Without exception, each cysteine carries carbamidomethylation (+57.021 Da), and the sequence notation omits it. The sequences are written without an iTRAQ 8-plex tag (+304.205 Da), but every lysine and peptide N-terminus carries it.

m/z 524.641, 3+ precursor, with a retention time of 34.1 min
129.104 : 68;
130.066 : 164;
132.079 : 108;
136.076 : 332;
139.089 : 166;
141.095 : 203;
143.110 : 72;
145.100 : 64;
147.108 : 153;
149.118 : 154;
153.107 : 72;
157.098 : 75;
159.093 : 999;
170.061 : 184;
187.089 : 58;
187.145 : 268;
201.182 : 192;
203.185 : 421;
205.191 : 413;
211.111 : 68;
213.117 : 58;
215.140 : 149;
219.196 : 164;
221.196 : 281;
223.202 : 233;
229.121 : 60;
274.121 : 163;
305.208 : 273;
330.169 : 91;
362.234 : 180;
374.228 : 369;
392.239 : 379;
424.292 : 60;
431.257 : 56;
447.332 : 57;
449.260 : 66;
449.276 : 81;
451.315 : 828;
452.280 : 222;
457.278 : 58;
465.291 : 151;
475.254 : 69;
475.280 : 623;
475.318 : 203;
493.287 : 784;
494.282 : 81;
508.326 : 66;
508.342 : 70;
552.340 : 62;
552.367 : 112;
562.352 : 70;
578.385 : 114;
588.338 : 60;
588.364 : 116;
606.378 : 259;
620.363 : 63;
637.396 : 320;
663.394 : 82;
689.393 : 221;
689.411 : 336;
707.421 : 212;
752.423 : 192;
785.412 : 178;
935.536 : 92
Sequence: STITLDWK
Assignment confidence: confident
Intensity explained: 47% | Bond coverage: 7 of 7 | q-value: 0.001 | Measured neutral mass: 1570.901 Da
Ions assigned: 451.315 = y(1), 637.396 = y(2), 752.423 = y(3), 392.239 = b(1), 493.287 = b(2), 606.378 = b(3), 707.421 = b(4), 935.536 = b(6), 620.363 = y(2)-NH3, 475.280 = b(2)-H2O, 588.364 = b(3)-H2O, 689.411 = b(4)-H2O, 465.291 = a(2), 578.385 = a(3), 187.145 = internal-TI-CO, 215.140 = internal-TI, 159.093 = imm W

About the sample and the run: Species: Felis catus. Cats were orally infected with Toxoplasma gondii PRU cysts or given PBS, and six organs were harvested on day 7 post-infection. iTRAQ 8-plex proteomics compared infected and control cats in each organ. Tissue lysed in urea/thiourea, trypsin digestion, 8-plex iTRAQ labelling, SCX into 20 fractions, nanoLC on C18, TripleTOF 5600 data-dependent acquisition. Sample conditions: time: 7 days post-infection. Peptides were produced with trypsin as the protease. The mass spectrometer used for acquisition was TripleTOF 5600.